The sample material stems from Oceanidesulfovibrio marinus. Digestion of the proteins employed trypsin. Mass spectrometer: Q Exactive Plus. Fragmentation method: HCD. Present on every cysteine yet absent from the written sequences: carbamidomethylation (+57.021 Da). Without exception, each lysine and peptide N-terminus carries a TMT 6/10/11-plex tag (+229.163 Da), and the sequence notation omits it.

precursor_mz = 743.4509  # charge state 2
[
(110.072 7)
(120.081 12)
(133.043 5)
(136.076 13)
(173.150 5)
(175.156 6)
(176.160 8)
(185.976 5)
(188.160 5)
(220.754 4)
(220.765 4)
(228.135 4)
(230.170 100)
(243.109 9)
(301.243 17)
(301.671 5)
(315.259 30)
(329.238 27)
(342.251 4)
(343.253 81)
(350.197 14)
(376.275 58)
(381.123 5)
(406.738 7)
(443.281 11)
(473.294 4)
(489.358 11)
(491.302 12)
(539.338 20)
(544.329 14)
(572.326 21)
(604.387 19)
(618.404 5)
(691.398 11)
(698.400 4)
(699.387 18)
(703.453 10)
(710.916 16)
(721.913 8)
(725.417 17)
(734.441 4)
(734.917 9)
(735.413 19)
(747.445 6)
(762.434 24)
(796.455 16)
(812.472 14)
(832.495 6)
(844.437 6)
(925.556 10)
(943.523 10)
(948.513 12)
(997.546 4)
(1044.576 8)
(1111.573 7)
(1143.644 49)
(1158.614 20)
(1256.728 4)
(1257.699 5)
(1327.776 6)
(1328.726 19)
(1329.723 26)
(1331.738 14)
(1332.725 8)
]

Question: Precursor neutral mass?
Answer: Multiplying (m/z − 1.00728) by 2 gives a neutral mass of 1484.887 Da.

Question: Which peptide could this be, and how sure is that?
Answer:
1) LPGLEEELK (high)

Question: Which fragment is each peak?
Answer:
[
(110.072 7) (n/a)
(120.081 12) (n/a)
(133.043 5) (n/a)
(136.076 13) (n/a)
(173.150 5) (n/a)
(175.156 6) (n/a)
(176.160 8) (n/a)
(185.976 5) (n/a)
(188.160 5) (n/a)
(220.754 4) (n/a)
(220.765 4) (n/a)
(228.135 4) (n/a)
(230.170 100) (intact tag)
(243.109 9) (n/a)
(301.243 17) (n/a)
(301.671 5) (n/a)
(315.259 30) (a1)
(329.238 27) (n/a)
(342.251 4) (n/a)
(343.253 81) (b1)
(350.197 14) (n/a)
(376.275 58) (y1)
(381.123 5) (n/a)
(406.738 7) (n/a)
(443.281 11) (n/a)
(473.294 4) (n/a)
(489.358 11) (y2)
(491.302 12) (n/a)
(539.338 20) (n/a)
(544.329 14) (n/a)
(572.326 21) (y8++)
(604.387 19) (n/a)
(618.404 5) (y3)
(691.398 11) (n/a)
(698.400 4) (n/a)
(699.387 18) (n/a)
(703.453 10) (n/a)
(710.916 16) (n/a)
(721.913 8) (n/a)
(725.417 17) (n/a)
(734.441 4) (precursor-H2O++)
(734.917 9) (n/a)
(735.413 19) (n/a)
(747.445 6) (y4)
(762.434 24) (n/a)
(796.455 16) (n/a)
(812.472 14) (n/a)
(832.495 6) (n/a)
(844.437 6) (n/a)
(925.556 10) (n/a)
(943.523 10) (n/a)
(948.513 12) (n/a)
(997.546 4) (b7)
(1044.576 8) (n/a)
(1111.573 7) (n/a)
(1143.644 49) (y8)
(1158.614 20) (n/a)
(1256.728 4) (n/a)
(1257.699 5) (n/a)
(1327.776 6) (n/a)
(1328.726 19) (n/a)
(1329.723 26) (n/a)
(1331.738 14) (n/a)
(1332.725 8) (n/a)
]
Apparently also in the isolation window: VNTFAWYK (2+), giving 443.281 (b2), 539.338 (y2), 544.329 (b3), 691.398 (b4), 725.417 (y3), 762.434 (b5), 796.455 (y4), 943.523 (y5), 948.513 (b6), 1044.576 (y6), 1111.573 (b7), 1158.614 (y7)